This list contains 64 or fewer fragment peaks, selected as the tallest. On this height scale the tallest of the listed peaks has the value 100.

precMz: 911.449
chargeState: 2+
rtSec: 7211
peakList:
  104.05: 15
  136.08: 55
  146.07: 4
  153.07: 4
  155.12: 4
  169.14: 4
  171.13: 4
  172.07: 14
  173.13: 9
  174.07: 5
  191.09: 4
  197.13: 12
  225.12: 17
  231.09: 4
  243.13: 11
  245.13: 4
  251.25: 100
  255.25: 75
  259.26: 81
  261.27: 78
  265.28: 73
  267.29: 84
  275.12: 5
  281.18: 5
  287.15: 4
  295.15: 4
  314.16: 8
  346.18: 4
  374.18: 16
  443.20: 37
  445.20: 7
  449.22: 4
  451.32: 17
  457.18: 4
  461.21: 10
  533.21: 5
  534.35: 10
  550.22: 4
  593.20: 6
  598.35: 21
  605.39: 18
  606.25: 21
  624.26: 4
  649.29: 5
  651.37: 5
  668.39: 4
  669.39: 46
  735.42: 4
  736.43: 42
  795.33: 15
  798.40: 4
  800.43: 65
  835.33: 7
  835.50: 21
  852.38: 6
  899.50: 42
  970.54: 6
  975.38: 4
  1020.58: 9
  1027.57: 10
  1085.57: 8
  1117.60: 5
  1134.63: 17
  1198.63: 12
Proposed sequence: (+42.01)-SIMSYNGGAVMAM(+15.99)K(+304.21)
Match probability: 0.99
Chemical formula: C71[13C]7H129N17[15N]2O24S3
Monoisotopic mass: 1820.8796 Da
Matched intensity: 45%
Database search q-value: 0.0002
Organism: Cricetulus griseus
Observed mass: 1820.883 Da
Order taken from the database: S1-I2, N6-G7
Interpreted peaks: 104.05 immonium M; 136.08 immonium Y; 225.12 b2-H2O; 243.13 b2; 346.18 a3; 374.18 b3; 443.20 b4-H2O; 451.32 y1; 461.21 b4; 534.35 y2-CH4SO; 598.35 y2; 605.39 y3-CH4SO; 606.25 b5-H2O; 624.26 b5; 669.39 y3; 736.43 y4-CH4SO; 795.33 b7; 800.43 y4; 835.33 b8-NH3; 835.50 y5-CH4SO; 899.50 y5; 970.54 y6; 1020.58 y8-CH4SO; 1027.57 y7; 1134.63 y9-CH4SO; 1198.63 y9

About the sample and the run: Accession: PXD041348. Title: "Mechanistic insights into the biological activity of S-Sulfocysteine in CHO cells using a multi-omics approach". Material from Cricetulus griseus was analysed. Sample conditions: run type: fraction series; strain: CHO-K1 GS; material: cells; extract: tryptic peptides, high pH reversed-phase fraction; fraction: fraction 3. Protease used: trypsin. Instrument used: timsTOF Pro.